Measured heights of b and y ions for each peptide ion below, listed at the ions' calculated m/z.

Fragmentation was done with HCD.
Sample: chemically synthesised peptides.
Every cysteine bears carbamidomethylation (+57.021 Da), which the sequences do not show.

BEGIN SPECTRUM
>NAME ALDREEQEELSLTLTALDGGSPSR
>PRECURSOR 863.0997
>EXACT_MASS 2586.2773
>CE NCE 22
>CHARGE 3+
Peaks
175.119	21 <y_1>
185.128	16 <b_2>
300.155	13 <b_3>
359.204	65 <y_3>
446.236	30 <y_4>
503.257	23 <y_5>
550.746	10 <b_9++>
560.279	64 <y_6>
607.288	21 <b_10++>
650.804	28 <b_11++>
675.306	71 <y_7>
757.870	42 <b_13++>
788.390	100 <y_8>
814.412	21 <b_14++>
859.427	92 <y_9>
864.936	44 <b_15++>
900.455	25 <b_16++>
956.997	13 <b_17++>
960.474	82 <y_10>
1014.510	13 <b_18++>
1073.559	27 <y_11>
1100.485	14 <b_9>
1174.606	15 <y_12>
1202.085	14 <y_22++>
1213.570	21 <b_10>
1413.686	15 <b_12>
END SPECTRUM

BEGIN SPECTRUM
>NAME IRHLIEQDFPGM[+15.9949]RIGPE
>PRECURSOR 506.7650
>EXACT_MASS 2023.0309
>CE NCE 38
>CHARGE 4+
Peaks
148.060	11 <y_1>
204.129	2 <b_3++>
245.113	37 <y_2>
260.671	10 <b_4++>
270.192	16 <b_2>
302.135	13 <y_3>
317.213	14 <b_5++>
381.735	37 <b_6++>
407.251	38 <b_3>
436.718	31 <y_8++>
445.764	33 <b_7++>
503.277	100 <b_8++>
520.335	75 <b_4>
571.320	17 <y_5>
576.812	3 <b_9++>
633.419	59 <b_5>
718.355	10 <y_6>
762.462	31 <b_6>
775.377	28 <y_7>
805.417	3 <b_13++>
872.429	21 <y_8>
890.521	4 <b_7>
1005.548	32 <b_8>
END SPECTRUM

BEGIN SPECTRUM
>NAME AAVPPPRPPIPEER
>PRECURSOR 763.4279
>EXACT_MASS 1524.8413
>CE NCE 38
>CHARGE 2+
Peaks
143.081	22 <b_2>
175.119	83 <y_1>
242.150	16 <b_3>
304.162	91 <y_2>
339.203	7 <b_4>
419.227	16 <y_7++>
530.257	10 <y_4>
545.804	7 <y_9++>
594.330	16 <y_10++>
642.857	100 <y_11++>
692.391	6 <y_12++>
740.394	7 <y_6>
837.446	60 <y_7>
996.599	7 <b_10>
1187.653	11 <y_10>
1222.694	30 <b_12>
1284.706	8 <y_11>
1351.737	12 <b_13>
END SPECTRUM

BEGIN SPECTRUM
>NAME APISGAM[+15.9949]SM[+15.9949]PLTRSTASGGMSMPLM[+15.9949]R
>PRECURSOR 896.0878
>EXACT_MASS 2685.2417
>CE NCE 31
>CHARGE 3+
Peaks
169.097	100 <b_2>
175.119	11 <y_1>
282.181	29 <b_3>
369.213	24 <b_4>
426.235	14 <b_5>
497.272	17 <b_6>
532.291	10 <y_4>
644.307	3 <b_7>
663.332	3 <y_5>
749.352	5 <y_14++>
750.364	8 <y_6>
767.374	3 <b_15++>
799.876	5 <y_15++>
846.408	5 <b_17++>
874.919	4 <b_18++>
904.944	21 <y_17++>
978.462	6 <y_18++>
995.447	4 <y_9>
1021.978	4 <y_19++>
1082.479	6 <y_10>
1095.496	19 <y_20++>
1131.014	8 <y_21++>
1203.041	17 <y_23++>
END SPECTRUM

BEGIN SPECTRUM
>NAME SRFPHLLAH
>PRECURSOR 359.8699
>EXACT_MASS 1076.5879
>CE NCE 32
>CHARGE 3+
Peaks
156.077	100 <y_1>
196.108	1 <b_3++>
227.114	61 <y_2>
244.140	28 <b_2>
295.674	4 <y_5++>
313.164	51 <b_5++>
340.198	19 <y_3>
344.200	3 <y_6++>
369.706	16 <b_6++>
391.209	54 <b_3>
417.735	1 <y_7++>
426.248	5 <b_7++>
453.282	16 <y_4>
461.767	2 <b_8++>
488.262	23 <b_4>
590.341	4 <y_5>
625.320	37 <b_5>
738.405	3 <b_6>
END SPECTRUM

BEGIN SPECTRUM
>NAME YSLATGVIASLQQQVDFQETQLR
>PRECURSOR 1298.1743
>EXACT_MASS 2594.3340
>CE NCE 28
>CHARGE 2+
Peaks
175.119	32 <y_1>
517.309	36 <y_4>
646.352	42 <y_5>
692.361	47 <b_7>
774.410	32 <y_6>
805.445	38 <b_8>
876.483	25 <b_9>
921.479	50 <y_7>
1036.506	83 <y_8>
1135.574	47 <y_9>
1263.633	54 <y_10>
1391.691	59 <y_11>
1519.750	100 <y_12>
1719.866	64 <y_14>
1790.903	63 <y_15>
END SPECTRUM

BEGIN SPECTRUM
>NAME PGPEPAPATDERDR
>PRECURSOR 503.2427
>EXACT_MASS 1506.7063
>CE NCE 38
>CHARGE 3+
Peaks
155.081	29 <b_2>
175.119	24 <y_1>
223.627	2 <y_3++>
252.134	3 <b_3>
288.148	24 <y_4++>
290.146	3 <y_2>
381.177	9 <b_4>
396.186	3 <y_6++>
431.704	3 <y_7++>
446.247	1 <y_3>
480.231	68 <y_8++>
515.749	19 <y_9++>
549.267	2 <b_6>
564.276	100 <y_10++>
575.290	6 <y_4>
628.797	6 <y_11++>
677.323	8 <y_12++>
690.317	1 <y_5>
705.834	21 <y_13++>
791.364	1 <y_6>
862.401	1 <y_7>
959.454	7 <y_8>
1030.491	1 <y_9>
1127.544	2 <y_10>
END SPECTRUM

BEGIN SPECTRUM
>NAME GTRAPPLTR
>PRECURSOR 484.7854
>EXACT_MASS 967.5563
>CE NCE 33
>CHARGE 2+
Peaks
159.076	13 <b_2>
175.119	76 <y_1>
242.137	19 <b_5++>
276.167	6 <y_2>
290.664	22 <b_6++>
292.182	16 <y_5++>
315.178	31 <b_3>
347.206	5 <b_7++>
386.215	19 <b_4>
397.730	5 <b_8++>
405.751	5 <y_7++>
456.275	4 <y_8++>
483.267	6 <b_5>
486.303	24 <y_4>
580.320	4 <b_6>
583.356	100 <y_5>
654.393	67 <y_6>
693.404	38 <b_7>
794.452	24 <b_8>
END SPECTRUM

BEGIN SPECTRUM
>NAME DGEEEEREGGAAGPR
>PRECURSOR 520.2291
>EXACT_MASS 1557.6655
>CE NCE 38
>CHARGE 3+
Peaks
173.056	33 <b_2>
175.119	18 <y_1>
302.098	9 <b_3>
329.193	20 <y_3>
400.230	23 <y_4>
435.731	17 <y_9++>
471.267	12 <y_5>
500.252	47 <y_10++>
528.289	7 <y_6>
564.773	62 <y_11++>
585.310	15 <y_7>
629.295	100 <y_12++>
693.816	21 <y_13++>
714.353	10 <y_8>
722.327	11 <y_14++>
END SPECTRUM

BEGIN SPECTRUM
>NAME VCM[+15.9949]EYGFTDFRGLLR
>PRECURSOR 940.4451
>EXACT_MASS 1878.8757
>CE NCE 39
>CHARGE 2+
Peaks
175.119	100 <y_1>
260.106	56 <b_2>
288.203	11 <y_2>
401.287	5 <y_3>
438.756	7 <y_7++>
458.309	43 <y_4>
536.184	8 <b_4>
562.814	8 <y_9++>
591.325	9 <y_10++>
672.857	31 <y_11++>
737.378	8 <y_12++>
761.478	36 <y_6>
876.505	3 <y_7>
1181.643	4 <y_10>
END SPECTRUM

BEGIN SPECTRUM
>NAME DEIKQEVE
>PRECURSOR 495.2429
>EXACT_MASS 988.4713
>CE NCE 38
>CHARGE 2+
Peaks
148.060	100 <y_1>
245.077	78 <b_2>
247.129	16 <y_2>
307.661	1 <b_5++>
358.161	14 <b_3>
372.182	1 <b_6++>
376.171	1 <y_3>
486.256	4 <b_4>
504.230	2 <y_4>
614.314	21 <b_5>
632.325	12 <y_5>
743.357	25 <b_6>
745.409	3 <y_6>
842.425	1 <b_7>
END SPECTRUM

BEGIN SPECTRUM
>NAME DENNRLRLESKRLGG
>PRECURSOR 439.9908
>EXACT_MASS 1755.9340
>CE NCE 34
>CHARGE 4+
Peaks
133.061	4 <y_2>
245.077	4 <b_2>
246.145	1 <y_3>
265.674	2 <y_5++>
309.190	33 <y_6++>
339.205	1 <y_9+++>
373.711	1 <y_7++>
402.246	17 <y_4>
428.933	1 <y_11+++>
430.253	2 <y_8++>
449.728	3 <b_7++>
466.948	12 <y_12+++>
504.606	5 <b_12+++>
504.962	100 <y_13+++>
506.270	2 <b_8++>
508.304	3 <y_9++>
542.301	24 <b_13+++>
547.976	59 <y_14+++>
561.308	3 <b_14+++>
564.846	5 <y_10++>
570.791	12 <b_9++>
614.307	1 <b_10++>
617.373	6 <y_6>
746.416	2 <y_7>
859.500	1 <y_8>
END SPECTRUM

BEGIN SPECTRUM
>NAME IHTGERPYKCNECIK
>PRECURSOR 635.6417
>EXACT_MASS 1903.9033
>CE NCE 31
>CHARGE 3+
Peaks
147.113	8 <y_1>
251.150	42 <b_2>
260.197	3 <y_2>
352.198	4 <b_3>
420.228	3 <y_3>
538.262	1 <b_5>
606.281	1 <y_9++>
663.313	1 <y_5>
678.828	1 <b_11++>
684.332	2 <y_10++>
694.363	1 <b_6>
743.349	1 <b_12++>
748.853	1 <y_11++>
777.364	22 <y_12++>
823.364	5 <b_13++>
827.887	100 <y_13++>
879.906	1 <b_14++>
896.417	6 <y_14++>
951.439	1 <y_7>
1211.555	2 <y_9>
END SPECTRUM